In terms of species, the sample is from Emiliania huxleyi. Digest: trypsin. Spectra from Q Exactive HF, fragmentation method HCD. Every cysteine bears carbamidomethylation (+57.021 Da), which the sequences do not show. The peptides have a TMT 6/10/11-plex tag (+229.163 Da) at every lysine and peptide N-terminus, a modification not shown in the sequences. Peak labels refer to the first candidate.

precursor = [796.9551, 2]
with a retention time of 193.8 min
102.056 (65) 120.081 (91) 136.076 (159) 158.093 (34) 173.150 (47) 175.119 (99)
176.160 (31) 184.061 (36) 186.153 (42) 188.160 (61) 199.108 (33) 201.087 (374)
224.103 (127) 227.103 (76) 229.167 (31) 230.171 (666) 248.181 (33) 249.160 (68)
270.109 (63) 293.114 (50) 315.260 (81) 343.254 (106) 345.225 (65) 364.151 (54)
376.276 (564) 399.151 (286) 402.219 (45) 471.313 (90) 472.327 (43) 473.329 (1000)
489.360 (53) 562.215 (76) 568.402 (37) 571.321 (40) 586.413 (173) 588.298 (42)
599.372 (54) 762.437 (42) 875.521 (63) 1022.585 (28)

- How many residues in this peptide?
  Residue count: 12.

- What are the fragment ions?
  imm. E at 102.056, imm. F at 120.081, imm. Y at 136.076, y1-NH3 at 158.093, y1 at 175.119, tag ion at 230.171, a1 at 315.260, b1 at 343.254, y3 at 345.225, b2 at 471.313, y5 at 571.321, b4 at 599.372, b5 at 762.437, b6 at 875.521, b7 at 1022.585

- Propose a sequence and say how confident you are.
  LQAGYLFPEIGR
Posterior probability: 99%